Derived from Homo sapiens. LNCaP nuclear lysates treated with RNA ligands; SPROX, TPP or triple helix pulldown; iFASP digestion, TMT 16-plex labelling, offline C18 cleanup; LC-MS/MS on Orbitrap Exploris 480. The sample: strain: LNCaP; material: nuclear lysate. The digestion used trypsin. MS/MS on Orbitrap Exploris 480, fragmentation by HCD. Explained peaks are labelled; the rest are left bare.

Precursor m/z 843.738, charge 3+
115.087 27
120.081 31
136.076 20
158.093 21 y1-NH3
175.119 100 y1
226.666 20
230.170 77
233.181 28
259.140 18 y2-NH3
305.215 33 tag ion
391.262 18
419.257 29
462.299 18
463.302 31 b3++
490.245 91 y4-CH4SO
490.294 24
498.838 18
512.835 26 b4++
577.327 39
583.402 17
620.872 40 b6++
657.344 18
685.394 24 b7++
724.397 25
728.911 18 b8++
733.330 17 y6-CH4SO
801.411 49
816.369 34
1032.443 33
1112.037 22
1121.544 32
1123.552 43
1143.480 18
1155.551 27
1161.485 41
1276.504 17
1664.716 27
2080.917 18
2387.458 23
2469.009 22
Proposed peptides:
1. [+304.2071]-K[+304.2071]STVTDESEM[+15.9949]QDM[+15.9949]MTR, tentative, 60%
2. [+304.2071]-K[+304.2071]STVTDESEM[+15.9949]QDMM[+15.9949]TR, doubtful, 20%
3. [+304.2071]-K[+304.2071]STVTDESEMQDM[+15.9949]M[+15.9949]TR, doubtful, 10%
The doubt is over which residue is modified.
Protein match: Myelin transcription factor 1 (MYT1, Q01538)
Protein positions: 360-375
Taxon: Homo sapiens